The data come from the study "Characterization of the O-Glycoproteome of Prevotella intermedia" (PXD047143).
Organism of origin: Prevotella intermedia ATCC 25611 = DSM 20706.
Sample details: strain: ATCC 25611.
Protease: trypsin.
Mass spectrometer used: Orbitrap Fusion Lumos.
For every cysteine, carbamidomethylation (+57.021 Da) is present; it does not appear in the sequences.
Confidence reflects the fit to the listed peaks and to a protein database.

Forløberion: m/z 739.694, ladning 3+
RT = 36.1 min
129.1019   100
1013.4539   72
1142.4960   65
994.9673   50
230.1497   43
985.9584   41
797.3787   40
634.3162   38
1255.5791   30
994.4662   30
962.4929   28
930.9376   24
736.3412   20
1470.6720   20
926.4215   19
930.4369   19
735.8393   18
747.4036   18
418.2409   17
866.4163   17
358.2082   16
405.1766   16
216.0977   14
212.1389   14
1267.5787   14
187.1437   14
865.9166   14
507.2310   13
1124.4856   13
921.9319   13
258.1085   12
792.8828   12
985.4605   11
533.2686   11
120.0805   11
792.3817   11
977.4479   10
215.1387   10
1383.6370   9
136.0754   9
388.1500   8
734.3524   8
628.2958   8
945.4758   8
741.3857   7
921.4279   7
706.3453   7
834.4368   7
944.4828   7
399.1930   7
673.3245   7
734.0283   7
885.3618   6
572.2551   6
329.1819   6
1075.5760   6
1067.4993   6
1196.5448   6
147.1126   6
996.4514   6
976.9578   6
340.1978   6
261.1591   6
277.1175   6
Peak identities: y1 +K at 147.1126 | y3 +RD at 418.2409 | y4 +N[Deamidated] at 533.2686 | y6 +YT at 797.3787 | y6++ at 399.1930 | y7 +E at 926.4215 | y8 +S at 1013.4539 | y8++ at 507.2310 | y9 +E at 1142.4960 | y10 +I at 1255.5791 | y10++ at 628.2958 | y11 +Q at 1383.6370 | y12 +S at 1470.6720 | y12++ at 735.8393 | y14++ +FL at 865.9166 | y15++ +E at 930.4369 | y16++ +Q at 994.4662 | b2 +TK at 230.1497 | b3 +Q at 358.2082 | b5 +EF at 634.3162 | b6 +L at 747.4036 | b7 +S at 834.4368 | b8 +Q at 962.4929 | b9 +I at 1075.5760 | b13++ at 792.3817 | y1-H2O at 129.1019 | y9-H2O at 1124.4856 | y15-H2O++ at 921.4279 | y15-NH3++ at 921.9319 | y16-H2O++ at 985.4605 | y16-NH3++ at 985.9584 | b2-H2O at 212.1389 | b3-H2O at 340.1978 | b8-H2O at 944.4828 | b8-NH3 at 945.4758 | internal SQ at 216.0977 | internal QE at 258.1085 | internal FL at 261.1591 | internal EF at 277.1175 | internal LSQ at 329.1819 | internal QEF at 405.1766 | imm(F) at 120.0805 | imm(Y) at 136.0754 | y12++ iso1 at 736.3412 | b13++ iso1 at 792.8828 | y14++ iso1 at 866.4163 | y15++ iso1 at 930.9376 | y16++ iso1 at 994.9673
Candidate: TKQEFLSQIESEYTN[Deamidated]RDK
Reliability: 0.99
Modifications: deamidation on N15 | Monoisotopic mass: 2216.0597 Da | Explained intensity: 88% | Order not fixed by the main ion series: T1-K2, R16-D17